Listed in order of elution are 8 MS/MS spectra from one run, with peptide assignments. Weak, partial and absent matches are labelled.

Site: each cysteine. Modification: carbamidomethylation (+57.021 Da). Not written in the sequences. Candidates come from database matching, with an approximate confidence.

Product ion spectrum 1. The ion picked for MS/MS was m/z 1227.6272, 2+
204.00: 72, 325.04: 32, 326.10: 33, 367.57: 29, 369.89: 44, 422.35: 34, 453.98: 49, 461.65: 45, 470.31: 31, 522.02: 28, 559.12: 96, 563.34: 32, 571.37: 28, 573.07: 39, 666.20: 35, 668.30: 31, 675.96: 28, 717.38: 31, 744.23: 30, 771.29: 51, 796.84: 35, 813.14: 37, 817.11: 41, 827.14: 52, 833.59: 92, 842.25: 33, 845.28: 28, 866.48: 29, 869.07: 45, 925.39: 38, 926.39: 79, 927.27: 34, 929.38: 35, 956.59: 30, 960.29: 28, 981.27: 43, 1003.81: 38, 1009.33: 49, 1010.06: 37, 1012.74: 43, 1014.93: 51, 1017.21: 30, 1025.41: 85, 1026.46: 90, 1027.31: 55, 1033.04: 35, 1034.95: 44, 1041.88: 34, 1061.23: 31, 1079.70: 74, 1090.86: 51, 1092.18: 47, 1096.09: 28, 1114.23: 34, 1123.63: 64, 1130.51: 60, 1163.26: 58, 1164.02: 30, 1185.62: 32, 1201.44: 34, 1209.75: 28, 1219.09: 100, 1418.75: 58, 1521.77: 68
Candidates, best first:
* KYGVDLIHFTHANNTAIHSSTK (prob. 90%)
Modified residues: none
Precursor error: -2.2 ppm
Observed mass: 2453.240 Da
Peak annotations:
* 422.35 = y4
* 559.12 = y5
* 833.59 = y15++
* 563.34 = b5
* 926.39 = b8
* 1017.21 = b18++
* 927.27 = b8 13C

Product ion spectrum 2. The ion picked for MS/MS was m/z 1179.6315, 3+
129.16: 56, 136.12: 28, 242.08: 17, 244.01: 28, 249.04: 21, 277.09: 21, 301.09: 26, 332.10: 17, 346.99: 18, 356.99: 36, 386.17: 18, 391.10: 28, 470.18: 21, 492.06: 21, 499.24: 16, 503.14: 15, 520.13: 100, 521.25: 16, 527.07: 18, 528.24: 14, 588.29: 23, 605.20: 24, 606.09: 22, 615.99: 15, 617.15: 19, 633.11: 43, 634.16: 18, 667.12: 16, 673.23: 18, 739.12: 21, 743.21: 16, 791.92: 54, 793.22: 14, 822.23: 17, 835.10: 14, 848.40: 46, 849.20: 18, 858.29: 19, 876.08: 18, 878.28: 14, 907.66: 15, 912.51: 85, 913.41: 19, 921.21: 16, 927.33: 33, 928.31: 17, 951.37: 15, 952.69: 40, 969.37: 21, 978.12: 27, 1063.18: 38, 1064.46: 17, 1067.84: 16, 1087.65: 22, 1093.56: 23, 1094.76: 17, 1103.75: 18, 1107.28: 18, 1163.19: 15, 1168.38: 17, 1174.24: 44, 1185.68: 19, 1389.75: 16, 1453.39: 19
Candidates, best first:
* YLNEIKPPVIHYDLKPGNILLTEGNVCGEIK (prob. 90%)
Modified residues: only the fixed ones
Precursor error: -0.6 ppm
Observed mass: 3535.873 Da
Peak annotations:
* 1185.68 = y21++
* 277.09 = b2
* 391.10 = b3
* 520.13 = b4
* 633.11 = b5
* 791.92 = b13++
* 848.40 = b14++
* 912.51 = b15++
* 242.08 = y2-H2O
* 588.29 = y5-H2O
* 249.04 = a2
* 605.20 = a5
* 503.14 = b4-NH3 or y9++
* 858.29 = b7 or y8-H2O
* 978.12 = y18++ or b26+++
* 521.25 = b4 13C
* 634.16 = b5 13C

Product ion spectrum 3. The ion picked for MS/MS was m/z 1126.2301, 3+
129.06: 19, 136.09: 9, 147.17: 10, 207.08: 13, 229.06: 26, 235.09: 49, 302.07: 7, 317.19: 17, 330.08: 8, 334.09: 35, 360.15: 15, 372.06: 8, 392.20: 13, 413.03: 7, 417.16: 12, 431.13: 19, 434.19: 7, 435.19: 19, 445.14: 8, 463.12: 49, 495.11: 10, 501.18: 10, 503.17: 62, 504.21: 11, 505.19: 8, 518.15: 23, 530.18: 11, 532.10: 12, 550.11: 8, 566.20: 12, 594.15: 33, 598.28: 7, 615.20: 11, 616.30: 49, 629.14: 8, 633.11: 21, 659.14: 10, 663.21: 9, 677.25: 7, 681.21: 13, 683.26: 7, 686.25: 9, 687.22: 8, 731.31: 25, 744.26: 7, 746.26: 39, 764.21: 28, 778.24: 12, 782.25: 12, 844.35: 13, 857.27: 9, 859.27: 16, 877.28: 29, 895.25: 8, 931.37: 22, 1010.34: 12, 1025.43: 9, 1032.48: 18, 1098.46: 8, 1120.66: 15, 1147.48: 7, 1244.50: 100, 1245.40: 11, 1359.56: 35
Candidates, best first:
* KIDEAEPLTEEEIQEKENLLSQGFTAWTK (prob. 90%)
Modified residues: none
Precursor error: -1.1 ppm
Observed mass: 3375.668 Da
Peak annotations:
* 147.17 = y1
* 434.19 = y3
* 1025.43 = y9
* 683.26 = y12++
* 686.25 = b6
* 392.20 = b7++
* 129.06 = y1-H2O
* 417.16 = y3-NH3
* 1098.46 = a10

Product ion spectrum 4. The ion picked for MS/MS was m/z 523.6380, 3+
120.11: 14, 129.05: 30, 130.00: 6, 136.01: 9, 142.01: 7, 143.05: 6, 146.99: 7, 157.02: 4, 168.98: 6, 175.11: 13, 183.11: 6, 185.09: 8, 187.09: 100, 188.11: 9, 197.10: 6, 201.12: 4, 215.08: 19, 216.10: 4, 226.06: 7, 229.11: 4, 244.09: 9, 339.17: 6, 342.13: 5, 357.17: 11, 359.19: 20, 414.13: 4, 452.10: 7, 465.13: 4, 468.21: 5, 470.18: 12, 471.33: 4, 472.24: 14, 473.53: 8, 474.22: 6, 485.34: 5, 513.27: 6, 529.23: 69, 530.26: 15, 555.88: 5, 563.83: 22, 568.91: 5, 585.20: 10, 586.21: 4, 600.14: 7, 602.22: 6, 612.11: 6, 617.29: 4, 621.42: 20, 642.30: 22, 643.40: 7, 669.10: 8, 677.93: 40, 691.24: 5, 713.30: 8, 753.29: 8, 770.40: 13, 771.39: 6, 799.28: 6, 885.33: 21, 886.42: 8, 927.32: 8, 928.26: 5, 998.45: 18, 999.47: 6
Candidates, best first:
* DVLDKLDQLGIAIR (prob. 99%)
Modified residues: none
Precursor error: -0.8 ppm
Observed mass: 1567.892 Da
Peak annotations:
* 175.11 = y1
* 359.19 = y3
* 472.24 = y4
* 529.23 = y5
* 642.30 = y6
* 770.40 = y7
* 885.33 = y8
* 998.45 = y9
* 563.83 = y10++
* 621.42 = y11++
* 677.93 = y12++
* 215.08 = b2
* 799.28 = b7
* 927.32 = b8
* 157.02 = y1-H2O
* 342.13 = y3-NH3
* 753.29 = y7-NH3
* 197.10 = b2-H2O
* 187.09 = a2
* 530.26 = y5 13C
* 643.40 = y6 13C
* 771.39 = y7 13C
* 886.42 = y8 13C
* 928.26 = b8 13C
* 999.47 = y9 13C

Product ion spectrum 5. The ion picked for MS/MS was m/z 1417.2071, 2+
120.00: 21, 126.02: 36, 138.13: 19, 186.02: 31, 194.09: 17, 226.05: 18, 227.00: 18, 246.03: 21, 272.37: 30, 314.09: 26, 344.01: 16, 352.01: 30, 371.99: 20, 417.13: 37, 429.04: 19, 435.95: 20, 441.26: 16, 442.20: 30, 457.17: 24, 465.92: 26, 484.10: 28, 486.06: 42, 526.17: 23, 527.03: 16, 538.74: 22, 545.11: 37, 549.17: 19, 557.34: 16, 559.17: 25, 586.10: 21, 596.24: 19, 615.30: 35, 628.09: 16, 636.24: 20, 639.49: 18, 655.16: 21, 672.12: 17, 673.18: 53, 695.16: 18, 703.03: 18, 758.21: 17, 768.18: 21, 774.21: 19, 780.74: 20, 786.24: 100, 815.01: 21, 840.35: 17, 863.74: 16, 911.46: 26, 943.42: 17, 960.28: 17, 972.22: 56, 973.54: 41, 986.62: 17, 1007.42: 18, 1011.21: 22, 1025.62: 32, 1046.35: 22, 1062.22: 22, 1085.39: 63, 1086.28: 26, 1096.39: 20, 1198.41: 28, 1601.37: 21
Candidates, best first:
* FGPDGAQIATSSTDSTVILWNLNQAAR (prob. 90%)
Modified residues: none
Precursor error: -1.6 ppm
Observed mass: 2832.400 Da
Peak annotations:
* 246.03 = y2
* 559.17 = y5
* 672.12 = y6
* 972.22 = y8
* 1085.39 = y9
* 1198.41 = y10
* 417.13 = b4
* 545.11 = b6
* 673.18 = b7
* 840.35 = b9-NH3
* 758.21 = a8
* 655.16 = b7-H2O or y6-NH3
* 768.18 = b8-H2O or y7-H2O
* 786.24 = y7 or b8
* 1086.28 = y9 13C

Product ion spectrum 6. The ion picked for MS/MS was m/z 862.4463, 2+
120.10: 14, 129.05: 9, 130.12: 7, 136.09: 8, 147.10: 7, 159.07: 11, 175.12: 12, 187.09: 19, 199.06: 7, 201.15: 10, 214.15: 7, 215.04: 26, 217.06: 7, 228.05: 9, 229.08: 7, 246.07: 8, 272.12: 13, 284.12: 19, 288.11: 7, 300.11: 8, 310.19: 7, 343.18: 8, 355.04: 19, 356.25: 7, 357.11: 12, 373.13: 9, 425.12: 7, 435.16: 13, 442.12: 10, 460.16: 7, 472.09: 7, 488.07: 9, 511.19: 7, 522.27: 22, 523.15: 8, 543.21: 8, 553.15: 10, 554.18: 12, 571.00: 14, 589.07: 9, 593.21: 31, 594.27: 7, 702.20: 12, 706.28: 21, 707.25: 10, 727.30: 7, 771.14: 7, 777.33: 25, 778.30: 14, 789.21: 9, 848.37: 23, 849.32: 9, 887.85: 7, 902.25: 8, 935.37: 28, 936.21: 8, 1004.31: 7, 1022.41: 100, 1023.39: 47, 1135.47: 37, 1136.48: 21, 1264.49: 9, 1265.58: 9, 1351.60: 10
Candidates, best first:
* DVSASEISSAAIASFIR (prob. 99%)
Modified residues: none
Precursor error: -0.5 ppm
Observed mass: 1722.878 Da
Peak annotations:
* 175.12 = y1
* 288.11 = y2
* 435.16 = y3
* 522.27 = y4
* 593.21 = y5
* 706.28 = y6
* 777.33 = y7
* 848.37 = y8
* 425.12 = y8++
* 935.37 = y9
* 1022.41 = y10
* 1135.47 = y11
* 1264.49 = y12
* 1351.60 = y13
* 215.04 = b2
* 373.13 = b4
* 460.16 = b5
* 589.07 = b6
* 702.20 = b7
* 789.21 = b8
* 1004.31 = y10-H2O
* 284.12 = b3-H2O
* 355.04 = b4-H2O
* 442.12 = b5-H2O
* 771.14 = b8-H2O
* 187.09 = a2
* 120.10 = Imm-F
* 523.15 = y4 13C
* 594.27 = y5 13C
* 707.25 = y6 13C
* 778.30 = y7 13C
* 849.32 = y8 13C
* 936.21 = y9 13C
* 1023.39 = y10 13C
* 1136.48 = y11 13C
* 1265.58 = y12 13C

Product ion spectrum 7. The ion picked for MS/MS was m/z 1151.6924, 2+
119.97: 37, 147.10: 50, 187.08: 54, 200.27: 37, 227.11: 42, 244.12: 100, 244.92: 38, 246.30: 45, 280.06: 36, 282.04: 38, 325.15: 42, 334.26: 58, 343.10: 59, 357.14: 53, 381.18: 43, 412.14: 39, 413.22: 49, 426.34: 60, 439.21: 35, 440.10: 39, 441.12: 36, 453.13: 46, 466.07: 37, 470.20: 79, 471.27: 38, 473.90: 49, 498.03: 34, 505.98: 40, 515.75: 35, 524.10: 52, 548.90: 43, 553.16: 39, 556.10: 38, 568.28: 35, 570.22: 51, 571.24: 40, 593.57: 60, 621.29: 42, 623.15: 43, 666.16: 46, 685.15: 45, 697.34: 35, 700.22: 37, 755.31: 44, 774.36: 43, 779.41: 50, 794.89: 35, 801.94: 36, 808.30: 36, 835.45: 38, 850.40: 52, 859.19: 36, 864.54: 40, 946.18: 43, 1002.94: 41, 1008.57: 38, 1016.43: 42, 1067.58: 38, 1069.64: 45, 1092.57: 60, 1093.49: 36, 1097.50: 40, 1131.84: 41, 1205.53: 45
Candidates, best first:
* KAIVDKPNIEPSALELKVLPK (prob. 50%)
* LLSGVTIAQGGVLPNIQAVLLPK isolated at M+1 (prob. 5%)
Another sequence also explains some of the peaks.
Observed mass: 2301.370 Da
Peak annotations for the leading candidate:
* 147.10 = y1
* 244.12 = y2
* 357.14 = y3
* 697.34 = y6
* 1097.50 = y10
* 946.18 = y17++
* 200.27 = b2
* 412.14 = b4
* 1205.53 = b11

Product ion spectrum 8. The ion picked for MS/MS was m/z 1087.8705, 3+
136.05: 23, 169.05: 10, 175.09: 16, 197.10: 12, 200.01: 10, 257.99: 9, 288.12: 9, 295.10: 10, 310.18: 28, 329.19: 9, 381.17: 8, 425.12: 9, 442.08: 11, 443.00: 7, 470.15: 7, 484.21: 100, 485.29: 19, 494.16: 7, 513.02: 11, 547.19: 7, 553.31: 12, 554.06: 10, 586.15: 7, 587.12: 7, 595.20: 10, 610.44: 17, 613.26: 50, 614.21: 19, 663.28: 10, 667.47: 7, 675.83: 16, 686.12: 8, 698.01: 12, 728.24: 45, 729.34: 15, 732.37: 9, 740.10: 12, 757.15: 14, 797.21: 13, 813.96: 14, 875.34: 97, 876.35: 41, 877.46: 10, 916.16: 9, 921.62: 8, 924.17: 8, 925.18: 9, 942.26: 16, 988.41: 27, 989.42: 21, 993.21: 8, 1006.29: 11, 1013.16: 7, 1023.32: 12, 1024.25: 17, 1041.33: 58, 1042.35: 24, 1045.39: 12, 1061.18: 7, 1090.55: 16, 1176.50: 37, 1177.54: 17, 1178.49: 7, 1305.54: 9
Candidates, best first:
* DEPTENAGQVPVLIYMAQESTLFDEPVLR (prob. 99%)
Modified residues: none
Precursor error: -0.4 ppm
Observed mass: 3260.590 Da
Peak annotations:
* 175.09 = y1
* 288.12 = y2
* 484.21 = y4
* 613.26 = y5
* 728.24 = y6
* 875.34 = y7
* 988.41 = y8
* 1176.50 = y10
* 1305.54 = y11
* 1013.16 = y17++
* 686.12 = b6
* 757.15 = b7
* 942.26 = b9
* 1041.33 = b10
* 732.37 = b14++
* 813.96 = b15++
* 595.20 = y5-H2O
* 425.12 = b4-H2O
* 554.06 = b5-H2O
* 740.10 = b7-NH3
* 797.21 = b8-NH3
* 924.17 = b9-H2O
* 925.18 = b9-NH3
* 1023.32 = b10-H2O
* 1024.25 = b10-NH3
* 136.05 = Imm-Y
* 485.29 = y4 13C
* 614.21 = y5 13C
* 729.34 = y6 13C
* 876.35 = y7 13C
* 989.42 = y8 13C
* 1042.35 = b10 13C
* 1177.54 = y10 13C

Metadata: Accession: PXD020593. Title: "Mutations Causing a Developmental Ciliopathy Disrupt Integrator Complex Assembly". Species in the dataset: Drosophila melanogaster and Homo sapiens. Sample conditions: strain: S2. The digest was prepared with trypsin. The instrument was Orbitrap Fusion. Fragment masses are of low resolution, good to about 0.5 m/z.